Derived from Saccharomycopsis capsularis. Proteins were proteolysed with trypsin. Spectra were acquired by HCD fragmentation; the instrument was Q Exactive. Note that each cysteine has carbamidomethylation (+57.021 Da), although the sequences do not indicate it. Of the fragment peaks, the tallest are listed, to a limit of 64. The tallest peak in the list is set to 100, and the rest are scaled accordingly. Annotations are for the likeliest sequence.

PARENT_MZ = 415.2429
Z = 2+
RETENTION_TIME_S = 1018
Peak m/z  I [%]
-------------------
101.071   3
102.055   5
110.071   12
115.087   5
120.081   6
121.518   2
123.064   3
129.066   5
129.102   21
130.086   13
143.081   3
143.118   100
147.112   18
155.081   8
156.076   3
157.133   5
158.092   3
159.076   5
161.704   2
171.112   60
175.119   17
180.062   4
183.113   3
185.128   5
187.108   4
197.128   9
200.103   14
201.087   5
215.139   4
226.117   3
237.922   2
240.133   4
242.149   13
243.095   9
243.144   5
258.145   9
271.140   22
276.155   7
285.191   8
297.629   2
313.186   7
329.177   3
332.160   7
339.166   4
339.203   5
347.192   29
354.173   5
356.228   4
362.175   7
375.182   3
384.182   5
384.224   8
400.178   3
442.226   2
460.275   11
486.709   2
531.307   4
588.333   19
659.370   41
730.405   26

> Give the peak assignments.
147.112 -> y1+ +K; 276.155 -> y2+ +E; 347.192 -> y3+ +A; 460.275 -> y4+ +I; 531.307 -> y5+ +A; 588.333 -> y6+ +G; 659.370 -> y7+ +A; 730.405 -> y8+ +A; 171.112 -> b2+ +VA; 242.149 -> b3+ +A; 129.102 -> y1-H2O+; 130.086 -> y1-NH3+; 258.145 -> y2-H2O+; 329.177 -> y3-H2O+; 143.118 -> a2+; 101.071 -> int. AG-CO; 115.087 -> int. AA-CO; 129.066 -> int. AG; 143.081 -> int. AA; 157.133 -> int. AI-CO; 185.128 -> int. AI; 200.103 -> int. AAG; 201.087 -> int. AE; 271.140 -> int. AAGA; 313.186 -> int. AGAI; 102.055 -> immonium E

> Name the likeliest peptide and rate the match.
VAAGAIAEK (99%)

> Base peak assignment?
m/z 143.118 = a2+; the first 2 residues (VA), charge 1+, minus CO.

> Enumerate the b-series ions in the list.
b2 and b3.

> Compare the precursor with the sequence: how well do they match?
The calculated m/z is 415.2425, so the error is +0.9 ppm.

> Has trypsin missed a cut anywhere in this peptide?
No.